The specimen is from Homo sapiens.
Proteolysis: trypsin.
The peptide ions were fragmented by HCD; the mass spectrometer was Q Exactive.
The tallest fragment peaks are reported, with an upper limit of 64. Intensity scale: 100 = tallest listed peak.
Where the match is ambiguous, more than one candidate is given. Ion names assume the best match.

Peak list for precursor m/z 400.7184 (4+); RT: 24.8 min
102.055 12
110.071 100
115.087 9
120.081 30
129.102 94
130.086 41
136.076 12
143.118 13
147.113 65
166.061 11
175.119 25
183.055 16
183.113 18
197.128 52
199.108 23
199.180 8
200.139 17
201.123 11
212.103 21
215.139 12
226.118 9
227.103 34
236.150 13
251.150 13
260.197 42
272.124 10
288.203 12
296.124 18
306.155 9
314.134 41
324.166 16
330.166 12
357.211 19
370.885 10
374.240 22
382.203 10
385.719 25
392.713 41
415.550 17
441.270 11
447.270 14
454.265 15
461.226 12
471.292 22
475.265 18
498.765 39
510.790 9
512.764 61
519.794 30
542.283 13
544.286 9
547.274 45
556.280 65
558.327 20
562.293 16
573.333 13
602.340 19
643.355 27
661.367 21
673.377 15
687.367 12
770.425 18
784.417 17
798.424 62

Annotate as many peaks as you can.
147.113 y1, 260.197 y2, 374.240 y3, 471.292 y4, 236.150 y4^2, 558.327 y5, 687.367 y6, 784.417 y7, 392.713 y7^2, 415.550 y11^3, 129.102 y1-H2O, 130.086 y1-NH3, 357.211 y3-NH3, 454.265 y4-NH3, 475.265 b4-H2O, 562.293 b5-H2O, 661.367 b6-H2O, 798.424 b7-H2O, 512.764 b9-H2O^2, 556.280 b10-H2O^2, 102.055 a1, 215.139 a2, 199.108 PE-CO internal, 212.103 PN internal, 227.103 PE internal, 251.150 LH internal, 296.124 PES-H2O internal, 306.155 HSV-H2O internal, 314.134 PES internal, 324.166 HSV internal, 461.226 HSVH internal, 110.071 H immonium

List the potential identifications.
ELLHSVHPESPNLK (firm, 99%)